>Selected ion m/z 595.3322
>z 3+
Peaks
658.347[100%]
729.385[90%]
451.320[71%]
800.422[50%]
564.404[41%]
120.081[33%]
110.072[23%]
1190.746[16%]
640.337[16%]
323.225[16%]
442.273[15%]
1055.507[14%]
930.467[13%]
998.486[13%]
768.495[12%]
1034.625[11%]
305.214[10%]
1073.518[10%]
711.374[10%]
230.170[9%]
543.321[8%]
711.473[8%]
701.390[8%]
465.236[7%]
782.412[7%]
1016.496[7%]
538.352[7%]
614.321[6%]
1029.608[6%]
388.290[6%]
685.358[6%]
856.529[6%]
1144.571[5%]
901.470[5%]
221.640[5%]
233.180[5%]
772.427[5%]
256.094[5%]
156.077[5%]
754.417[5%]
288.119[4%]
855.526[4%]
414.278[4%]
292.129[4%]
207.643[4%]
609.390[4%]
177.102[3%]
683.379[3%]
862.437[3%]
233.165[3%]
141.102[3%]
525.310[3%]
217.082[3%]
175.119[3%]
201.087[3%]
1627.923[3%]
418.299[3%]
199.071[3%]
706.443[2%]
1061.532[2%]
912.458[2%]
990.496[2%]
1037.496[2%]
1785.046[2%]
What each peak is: H immonium at 110.072, F immonium at 120.081, int(TD-18) at 199.071, int(AE) at 201.087, int(TD) at 217.082, b1^2+ at 221.640, int(TDA) at 288.119, int(SGF) at 292.129, intact tag at 305.214, a1 at 414.278, b1 at 442.273, y1 at 451.320, b6^2+ at 465.236, b2-18 at 525.310, b2 at 543.321, y2 at 564.404, b3-18 at 640.337, b3 at 658.347, a4 at 701.390, b4-18 at 711.374, y3 at 711.473, b4 at 729.385, y4 at 768.495, a5 at 772.427, b5-18 at 782.412, b5 at 800.422, y5 at 855.526, b7-18 at 998.486, b7 at 1016.496, b8-18 at 1055.507, b8 at 1073.518
Leading candidate: [TMTpro]-HTDAAESGFLK[TMTpro], very strong
Mods: a TMTpro tag on the N-terminus and a TMTpro tag on K11; Elemental formula: C67[13C]14H128N16[15N]4O24; Calculated mass: 1782.9761 Da; Explained intensity: 77%; Backbone bonds with an ion: 10 of 10; Protein's organism: Python bivittatus; Observed mass: 1782.975 Da; Order not fixed by the main ion series: none

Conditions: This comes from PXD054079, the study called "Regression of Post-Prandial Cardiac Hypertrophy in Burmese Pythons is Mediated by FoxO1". This sample is of Python bivittatus origin. Conditions of this sample: material: heart ventricle tissue; mixed: pooled feeding timepoints (TMT multiplex). The peptides come from proteins digested with trypsin. The data come from Q Exactive HF-X. The peak lists were processed by MaxQuant, which moves fragments of known charge to their 1+ m/z.